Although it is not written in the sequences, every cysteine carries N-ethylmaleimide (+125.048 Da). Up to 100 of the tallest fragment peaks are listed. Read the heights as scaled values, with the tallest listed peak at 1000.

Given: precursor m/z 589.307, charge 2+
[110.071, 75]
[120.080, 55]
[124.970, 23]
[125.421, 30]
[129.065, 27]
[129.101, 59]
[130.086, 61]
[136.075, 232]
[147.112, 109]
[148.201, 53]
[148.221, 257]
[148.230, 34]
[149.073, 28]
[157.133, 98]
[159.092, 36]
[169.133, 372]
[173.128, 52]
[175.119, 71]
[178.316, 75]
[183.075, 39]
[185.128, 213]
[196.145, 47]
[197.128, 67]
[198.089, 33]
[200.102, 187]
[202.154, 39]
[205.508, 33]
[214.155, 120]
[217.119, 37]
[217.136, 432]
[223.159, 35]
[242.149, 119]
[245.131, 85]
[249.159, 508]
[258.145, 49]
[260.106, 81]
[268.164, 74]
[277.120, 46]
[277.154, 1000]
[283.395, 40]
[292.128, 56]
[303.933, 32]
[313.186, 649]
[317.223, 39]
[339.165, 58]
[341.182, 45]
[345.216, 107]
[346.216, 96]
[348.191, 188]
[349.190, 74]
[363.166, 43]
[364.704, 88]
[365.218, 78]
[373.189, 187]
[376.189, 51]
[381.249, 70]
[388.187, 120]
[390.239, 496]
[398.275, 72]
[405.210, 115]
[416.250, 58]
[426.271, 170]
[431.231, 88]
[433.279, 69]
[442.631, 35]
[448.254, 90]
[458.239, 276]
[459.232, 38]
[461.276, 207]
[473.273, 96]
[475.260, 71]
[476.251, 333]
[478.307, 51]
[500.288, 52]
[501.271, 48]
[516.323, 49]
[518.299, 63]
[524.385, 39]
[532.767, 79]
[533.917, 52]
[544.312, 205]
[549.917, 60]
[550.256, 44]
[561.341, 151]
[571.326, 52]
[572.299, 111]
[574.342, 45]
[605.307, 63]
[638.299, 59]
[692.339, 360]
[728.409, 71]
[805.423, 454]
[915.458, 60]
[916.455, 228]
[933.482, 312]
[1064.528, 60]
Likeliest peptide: LMQLSQQAMK
ID confidence: 0.99
Formula: C49H88N14O15S2 | Calculated mass: 1176.5995 Da | Intensity explained: 24% | Backbone bonds with an ion: 7 of 9 | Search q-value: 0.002
Annotated peaks:
  805.42 y7
  217.14 a2
  692.34 y6
  933.48 y8
  458.24 y8-H2O 2+
  916.46 y8-NH3
  373.19 b3
  147.11 y1
  245.13 b2
  532.77 y9 2+
  349.19 y3
  605.31 y5
  130.09 y1-NH3
  1064.53 y9
  129.10 y1-H2O

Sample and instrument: Species in the dataset: Yarrowia lipolytica and Rhodotorula toruloides. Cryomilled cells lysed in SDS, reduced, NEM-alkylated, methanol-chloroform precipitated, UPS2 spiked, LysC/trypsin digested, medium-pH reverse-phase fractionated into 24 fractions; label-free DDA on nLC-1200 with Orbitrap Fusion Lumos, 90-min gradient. Sample conditions: strain: IFO0880; material: cells; method: label-free data-dependent acquisition, Orbitrap Fusion Lumos. The protease used was trypsin. Fragment ions were generated by HCD.